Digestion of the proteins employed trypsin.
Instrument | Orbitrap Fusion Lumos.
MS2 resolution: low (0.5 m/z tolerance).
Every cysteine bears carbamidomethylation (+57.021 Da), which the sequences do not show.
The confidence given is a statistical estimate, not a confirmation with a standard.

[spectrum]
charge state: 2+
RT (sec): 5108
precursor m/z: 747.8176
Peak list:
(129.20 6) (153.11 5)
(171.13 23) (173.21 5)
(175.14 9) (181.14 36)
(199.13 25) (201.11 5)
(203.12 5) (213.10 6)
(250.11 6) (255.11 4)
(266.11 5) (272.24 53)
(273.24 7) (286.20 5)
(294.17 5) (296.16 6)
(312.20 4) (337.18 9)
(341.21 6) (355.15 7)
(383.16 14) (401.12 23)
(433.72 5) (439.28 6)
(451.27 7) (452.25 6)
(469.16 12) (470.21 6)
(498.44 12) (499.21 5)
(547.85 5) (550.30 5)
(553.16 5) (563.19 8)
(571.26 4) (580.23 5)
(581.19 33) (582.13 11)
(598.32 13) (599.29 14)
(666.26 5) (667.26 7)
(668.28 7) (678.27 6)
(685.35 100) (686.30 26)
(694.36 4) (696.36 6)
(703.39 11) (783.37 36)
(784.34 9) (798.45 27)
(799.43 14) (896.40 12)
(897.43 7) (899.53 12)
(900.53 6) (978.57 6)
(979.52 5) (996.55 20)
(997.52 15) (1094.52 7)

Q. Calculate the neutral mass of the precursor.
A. In daltons, 1493.621, from (m/z − 1.00728) × 2.

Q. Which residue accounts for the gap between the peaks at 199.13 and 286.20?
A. For a gap of 87.07, the match is serine (S), with residue mass 87.03.

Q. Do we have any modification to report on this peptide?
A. Yes, the peptide is modified: cyclisation to pyroglutamate on the N-terminus and phosphorylation on S11.

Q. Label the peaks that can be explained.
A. y1+ = 175.14, y2+ = 272.24, y3+ = 439.28, y5+ = 696.36, y6+ = 783.37, y7+ = 896.40, y8+ = 997.52, y9+ = 1094.52, y9++ = 547.85, b2+ = 199.13, b3+ = 286.20, b4+ = 401.12, b6+ = 599.29, b8+ = 799.43, y2-NH3+ = 255.11, y3-H3PO4+ = 341.21, y4-H3PO4+ = 469.16, y4-NH3+ = 550.30, y5-H3PO4+ = 598.32, y5-H2O+ = 678.27, y6-H3PO4+ = 685.35, y7-H3PO4+ = 798.45, y8-H3PO4+ = 899.53, y9-H3PO4+ = 996.55, b2-H2O+ = 181.14, b4-H2O+ = 383.16, b6-H2O+ = 581.19, b7-H2O+ = 694.36, a2+ = 171.13, a6+ = 571.26, b6-H2O+ isotope = 582.13, y6-H3PO4+ isotope = 686.30, y6+ isotope = 784.34, y7+ isotope = 897.43

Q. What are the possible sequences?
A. {"[-17.0265]-QSSDPTISEQS[+79.9663]PR": "99%"}

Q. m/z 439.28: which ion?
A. The signal at m/z 439.28 is annotated y3+: the last 3 residues (SPR), charge 1+.

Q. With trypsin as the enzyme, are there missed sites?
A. None.

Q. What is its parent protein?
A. Serine/threonine-protein kinase AKL1 (AKL1, P38080), residues 494 to 506.

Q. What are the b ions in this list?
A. b2, b3, b4, b6 and b8.